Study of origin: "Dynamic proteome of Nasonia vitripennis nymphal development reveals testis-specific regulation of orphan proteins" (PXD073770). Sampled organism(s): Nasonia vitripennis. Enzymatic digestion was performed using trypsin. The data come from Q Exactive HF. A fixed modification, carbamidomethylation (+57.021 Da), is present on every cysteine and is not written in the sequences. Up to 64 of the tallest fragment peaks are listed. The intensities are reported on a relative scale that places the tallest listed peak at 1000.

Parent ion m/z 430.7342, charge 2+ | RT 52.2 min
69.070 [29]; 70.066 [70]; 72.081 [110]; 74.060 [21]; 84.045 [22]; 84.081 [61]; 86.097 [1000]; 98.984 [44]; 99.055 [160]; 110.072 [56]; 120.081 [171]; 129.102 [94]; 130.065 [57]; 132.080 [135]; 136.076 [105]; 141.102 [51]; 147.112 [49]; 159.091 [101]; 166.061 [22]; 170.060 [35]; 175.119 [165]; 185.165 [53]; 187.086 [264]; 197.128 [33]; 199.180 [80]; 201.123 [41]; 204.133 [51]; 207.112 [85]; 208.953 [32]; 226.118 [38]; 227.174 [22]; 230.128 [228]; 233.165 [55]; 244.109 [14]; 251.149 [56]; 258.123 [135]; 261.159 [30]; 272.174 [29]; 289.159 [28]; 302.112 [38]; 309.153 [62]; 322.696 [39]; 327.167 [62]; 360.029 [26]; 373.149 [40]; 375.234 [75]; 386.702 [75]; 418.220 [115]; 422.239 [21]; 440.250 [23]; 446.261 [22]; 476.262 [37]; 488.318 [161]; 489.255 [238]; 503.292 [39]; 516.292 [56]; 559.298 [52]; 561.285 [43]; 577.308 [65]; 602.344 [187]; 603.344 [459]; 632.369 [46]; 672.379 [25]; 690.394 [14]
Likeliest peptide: AWDITVR (very strong)
PTMs: none; Formula: C39H61N11O11; Theoretical neutral mass: 859.4552 Da; Bonds covered: 4 of 6; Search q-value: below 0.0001; From protein: Alpha-1,4 glucan phosphorylase (100117812, A0A7M7H8P1); Order not fixed by the main ion series: A1-W2, T5-V6
Fragment assignments:
86.10: imm(L/I)
603.34: y5
230.13: a2
175.12: y1
488.32: y4
258.12: b2
72.08: imm(V)
159.09: imm(W)
386.70: y6-NH3^2
375.23: y3
201.12: internal TV
373.15: b3
302.11: internal WD
74.06: imm(T)
Apparently also in the isolation window: IHPQTIIAGWR/3 at m/z 431.25, with b2 251.15, y3 418.22, b4 476.26, y4 489.26, b5 577.31, b6 690.39